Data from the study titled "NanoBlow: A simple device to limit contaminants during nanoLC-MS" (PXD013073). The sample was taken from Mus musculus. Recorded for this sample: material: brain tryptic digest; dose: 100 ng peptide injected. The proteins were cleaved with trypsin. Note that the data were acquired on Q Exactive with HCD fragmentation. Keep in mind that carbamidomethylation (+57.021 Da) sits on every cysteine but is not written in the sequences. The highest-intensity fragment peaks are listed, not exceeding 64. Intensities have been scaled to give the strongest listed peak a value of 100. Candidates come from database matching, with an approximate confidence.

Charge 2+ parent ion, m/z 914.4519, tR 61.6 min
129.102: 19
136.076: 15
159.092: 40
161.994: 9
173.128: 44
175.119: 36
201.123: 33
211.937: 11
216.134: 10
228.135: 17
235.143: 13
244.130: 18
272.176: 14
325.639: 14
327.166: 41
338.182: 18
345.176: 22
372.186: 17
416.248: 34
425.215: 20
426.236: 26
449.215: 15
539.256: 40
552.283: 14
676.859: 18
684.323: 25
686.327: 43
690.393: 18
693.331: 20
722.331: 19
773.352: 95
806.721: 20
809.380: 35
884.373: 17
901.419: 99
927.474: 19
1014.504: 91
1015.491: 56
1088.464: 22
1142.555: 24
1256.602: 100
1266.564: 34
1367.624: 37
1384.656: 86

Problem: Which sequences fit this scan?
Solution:
1. SLSGVQNQLQSFNSYR (prob. 0.99)

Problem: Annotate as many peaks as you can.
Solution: 136.076 -> imm(Y); 173.128 -> a2; 175.119 -> y1; 201.123 -> b2; 228.135 -> int. VQ; 244.130 -> int. SGV; 327.166 -> b4-H2O; 338.182 -> y2; 345.176 -> b4; 372.186 -> int. SGVQ; 425.215 -> y3; 426.236 -> b5-H2O; 539.256 -> y4; 684.323 -> y11-NH3 2+; 686.327 -> y5; 773.352 -> y6; 901.419 -> y7; 1014.504 -> y8; 1142.555 -> y9; 1256.602 -> y10; 1367.624 -> y11-NH3; 1384.656 -> y11

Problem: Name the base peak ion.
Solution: Peak m/z 1256.602 -> y10: the last 10 residues (NQLQSFNSYR), charge 1+.

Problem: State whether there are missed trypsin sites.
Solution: Missed cleavages: none.

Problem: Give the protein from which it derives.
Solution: Spectrin beta chain (Sptbn2, Q68FG2), residues 336 to 351.

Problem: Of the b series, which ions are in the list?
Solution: b2 and b4.